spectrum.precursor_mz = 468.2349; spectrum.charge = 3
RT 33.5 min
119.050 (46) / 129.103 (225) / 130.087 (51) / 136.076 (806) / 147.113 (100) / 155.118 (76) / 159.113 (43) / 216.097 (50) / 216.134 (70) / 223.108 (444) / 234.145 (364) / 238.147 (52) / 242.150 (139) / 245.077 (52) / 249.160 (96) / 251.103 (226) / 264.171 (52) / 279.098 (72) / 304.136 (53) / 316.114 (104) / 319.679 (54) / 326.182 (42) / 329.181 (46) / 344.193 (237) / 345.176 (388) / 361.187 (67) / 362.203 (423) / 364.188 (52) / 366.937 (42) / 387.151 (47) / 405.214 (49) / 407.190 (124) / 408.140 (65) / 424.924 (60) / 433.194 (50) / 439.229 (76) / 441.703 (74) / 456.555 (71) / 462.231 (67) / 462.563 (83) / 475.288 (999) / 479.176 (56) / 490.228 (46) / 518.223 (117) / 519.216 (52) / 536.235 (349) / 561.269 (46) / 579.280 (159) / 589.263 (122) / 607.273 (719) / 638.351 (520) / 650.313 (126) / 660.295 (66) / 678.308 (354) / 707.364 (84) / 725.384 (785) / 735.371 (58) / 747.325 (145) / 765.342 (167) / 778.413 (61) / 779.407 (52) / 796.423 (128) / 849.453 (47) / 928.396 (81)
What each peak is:
147.113  y1
234.145  y2
362.203  y3
475.288  y4
238.147  y4(2+)
638.351  y5
319.679  y5(2+)
725.384  y6
796.423  y7
407.190  b3
536.235  b4
607.273  b5
304.136  b5(2+)
678.308  b6
765.342  b7
129.103  y1-H2O
130.087  y1-NH3
216.134  y2-H2O
344.193  y3-H2O
345.176  y3-NH3
778.413  y7-H2O
849.453  y8-H2O
518.223  b4-H2O
589.263  b5-H2O
660.295  b6-H2O
747.325  b7-H2O
264.171  a2
579.280  a5
650.313  a6
462.231  precursor-H2O(3+)
216.097  int(QS)
223.108  int(SY-CO)
242.150  int(IQ)
245.077  int(DE)
251.103  int(SY)
279.098  int(YD)
316.114  int(DEA)
329.181  int(IQS)
364.188  int(SYI)
387.151  int(DEAA)
405.214  int(YIQ)
408.140  int(YDE)
479.176  int(YDEA)
136.076  imm. Y
462.563  precursor-H2O(3+) isotope
Candidate sequences:
  KYDEAASYIQSK - 99%
Calculated mass: 1401.6776 Da
Explained intensity: 89%
Bond coverage: 9 of 11
Species: Homo sapiens
Neutral mass: 1401.683 Da
Residues the ladder does not order: K1-D3

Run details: The sample was sourced from Homo sapiens. Which fragmentation method? HCD.